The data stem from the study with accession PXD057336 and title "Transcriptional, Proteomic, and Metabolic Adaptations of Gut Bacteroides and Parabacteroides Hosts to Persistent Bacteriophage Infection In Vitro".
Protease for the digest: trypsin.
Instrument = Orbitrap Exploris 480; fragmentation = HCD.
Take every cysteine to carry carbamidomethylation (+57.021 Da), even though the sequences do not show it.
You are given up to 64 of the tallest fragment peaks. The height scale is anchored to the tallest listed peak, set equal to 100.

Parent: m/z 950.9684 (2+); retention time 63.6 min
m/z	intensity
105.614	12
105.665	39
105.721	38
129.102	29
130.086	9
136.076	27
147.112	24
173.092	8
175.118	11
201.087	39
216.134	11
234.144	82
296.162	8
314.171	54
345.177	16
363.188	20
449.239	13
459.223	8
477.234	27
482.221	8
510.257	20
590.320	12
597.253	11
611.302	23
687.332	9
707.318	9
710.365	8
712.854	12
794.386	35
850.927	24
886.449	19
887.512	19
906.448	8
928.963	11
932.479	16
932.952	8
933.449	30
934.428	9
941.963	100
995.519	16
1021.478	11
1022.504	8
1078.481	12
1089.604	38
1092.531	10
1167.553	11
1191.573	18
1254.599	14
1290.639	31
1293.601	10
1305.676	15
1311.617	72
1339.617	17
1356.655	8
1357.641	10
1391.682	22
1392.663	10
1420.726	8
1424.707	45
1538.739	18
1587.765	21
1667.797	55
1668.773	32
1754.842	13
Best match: EALYLGSGDREVTFESK, very strong, 99%
Mods: none | Molecular formula: C83H129N21O30 | Monoisotopic mass: 1899.9214 Da | Error: +0.4 ppm | Explained intensity: 71% | Backbone bonds with an ion: 14 of 16 | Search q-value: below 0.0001 | Precursor neutral mass: 1899.922 Da | Residues the ladder does not order: G8-D9, R10-E11
Identified fragments:
ion	m/z
y1-H2O	129.102
y1-NH3	130.086
imm(Y)	136.076
y1	147.112
a2	173.092
b2	201.087
y2-H2O	216.134
y2	234.144
b3-H2O	296.162
b3	314.171
y3-H2O	345.177
y3	363.188
a4	449.239
b4-H2O	459.223
b4	477.234
y4	510.257
b5	590.320
y5	611.302
b13-H2O²⁺	687.332
y6	710.365
y13²⁺	712.854
y14²⁺	794.386
y15²⁺	850.927
y16²⁺	886.449
precursor-H2O²⁺	941.963
y8	995.519
y9-H2O	1092.531
y10	1167.553
b11	1191.573
y11	1254.599
b12	1290.639
y12-H2O	1293.601
y12	1311.617
b13	1391.682
y13	1424.707
b14	1538.739
y14	1587.765
b15	1667.797
b16	1754.842